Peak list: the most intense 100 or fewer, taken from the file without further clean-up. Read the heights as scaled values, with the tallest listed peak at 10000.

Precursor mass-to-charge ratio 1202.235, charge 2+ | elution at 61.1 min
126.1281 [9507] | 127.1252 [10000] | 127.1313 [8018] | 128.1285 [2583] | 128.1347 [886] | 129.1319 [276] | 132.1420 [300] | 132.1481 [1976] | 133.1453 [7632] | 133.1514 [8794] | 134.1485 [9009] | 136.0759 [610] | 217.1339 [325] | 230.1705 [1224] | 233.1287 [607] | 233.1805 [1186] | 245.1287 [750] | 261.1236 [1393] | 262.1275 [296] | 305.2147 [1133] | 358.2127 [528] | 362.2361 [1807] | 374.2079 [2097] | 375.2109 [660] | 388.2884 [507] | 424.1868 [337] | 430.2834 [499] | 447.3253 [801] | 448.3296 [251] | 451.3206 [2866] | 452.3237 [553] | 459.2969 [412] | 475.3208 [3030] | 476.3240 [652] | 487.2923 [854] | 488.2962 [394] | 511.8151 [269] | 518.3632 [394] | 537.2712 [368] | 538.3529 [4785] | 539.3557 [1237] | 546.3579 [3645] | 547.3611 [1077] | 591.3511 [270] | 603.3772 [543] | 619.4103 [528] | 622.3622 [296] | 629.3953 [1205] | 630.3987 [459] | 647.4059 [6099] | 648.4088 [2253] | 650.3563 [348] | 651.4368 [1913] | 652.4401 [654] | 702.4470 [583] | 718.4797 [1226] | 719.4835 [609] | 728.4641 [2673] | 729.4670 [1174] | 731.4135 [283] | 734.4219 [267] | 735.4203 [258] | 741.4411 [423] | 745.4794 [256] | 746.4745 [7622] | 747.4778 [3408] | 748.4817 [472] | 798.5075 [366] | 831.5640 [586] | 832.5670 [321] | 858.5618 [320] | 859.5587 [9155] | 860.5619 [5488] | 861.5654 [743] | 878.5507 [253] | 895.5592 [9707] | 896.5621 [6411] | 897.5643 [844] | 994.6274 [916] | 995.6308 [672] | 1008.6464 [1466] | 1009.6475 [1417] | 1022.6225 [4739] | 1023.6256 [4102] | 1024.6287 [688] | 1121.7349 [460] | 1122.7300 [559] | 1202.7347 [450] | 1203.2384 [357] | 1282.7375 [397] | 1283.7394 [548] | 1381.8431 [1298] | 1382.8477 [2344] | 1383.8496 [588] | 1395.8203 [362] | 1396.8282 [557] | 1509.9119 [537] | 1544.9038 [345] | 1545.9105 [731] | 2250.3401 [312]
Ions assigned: y1 (451.3206); y2 (538.3529); y3 (651.4368); y4 (798.5075); y5 (895.5592); y6 (1008.6464); y7 (1121.7349); y9 (1381.8431); y10 (1544.9038); b1 (362.2361); b2 (475.3208); b3 (546.3579); b4 (647.4059); b5 (746.4745); b6 (859.5587); b7 (1022.6225); b9 (1282.7375); b10 (1395.8203); b4-H2O (629.3953); b5-H2O (728.4641); a2 (447.3253); a3 (518.3632); a4 (619.4103); a5 (718.4797); a6 (831.5640); a7 (994.6274); internal PF-CO (217.1339); internal YP-CO (233.1287); internal PF (245.1287); internal YP (261.1236); internal LPF (358.2127); internal IYP (374.2079); internal YPY (424.1868); internal PYLL (487.2923); internal IYPY (537.2712); internal PYLLPF (731.4135); imm Y (136.0759); tag ion (305.2147); reporter (126.1281); reporter (127.1252); reporter (127.1313); reporter (128.1285); reporter (128.1347); reporter (129.1319); reporter (132.1420); reporter (132.1481); reporter (133.1453); reporter (133.1514); reporter (134.1485); internal YP isotope (262.1275); internal IYP isotope (375.2109); a2 isotope (448.3296); y1 isotope (452.3237); b2 isotope (476.3240); internal PYLL isotope (488.2962); y2 isotope (539.3557); b3 isotope (547.3611); b4-H2O isotope (630.3987); b4 isotope (648.4088); y3 isotope (652.4401); a5 isotope (719.4835); b5-H2O isotope (729.4670); b5 isotope (747.4778); b5 2nd isotope (748.4817); a6 isotope (832.5670); b6 isotope (860.5619); b6 2nd isotope (861.5654); y5 isotope (896.5621); y5 2nd isotope (897.5643); a7 isotope (995.6308); y6 isotope (1009.6475); b7 isotope (1023.6256); b7 2nd isotope (1024.6287); y7 isotope (1122.7300); b9 isotope (1283.7394); b10 isotope (1396.8282)
ID: (+304.21)-GLATVIYPYLLPFISK(+304.21) 99%
Modified residues: a TMTpro tag on the N-terminus and a TMTpro tag on K16 | Elemental formula: C106[13C]14H189N19[15N]4O27 | Cleavages seen: 14 of 15 | Source protein: E3 ubiquitin-protein ligase listerin (LTN1, O94822) | Protein positions: 354-369 | Protein's organism: Homo sapiens | Observed mass: 2402.455 Da

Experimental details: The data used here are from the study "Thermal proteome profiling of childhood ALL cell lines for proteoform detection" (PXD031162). Biological source: Homo sapiens. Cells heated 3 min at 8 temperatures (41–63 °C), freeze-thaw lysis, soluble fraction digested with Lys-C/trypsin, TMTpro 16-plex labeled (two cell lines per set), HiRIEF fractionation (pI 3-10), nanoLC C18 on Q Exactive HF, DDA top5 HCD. Sample conditions: material: cells; health: childhood B cell precursor acute lymphoblastic leukemia; extract: soluble protein after heat treatment; fraction: 56. Protease: trypsin. Instrument: Q Exactive HF; fragmentation: HCD.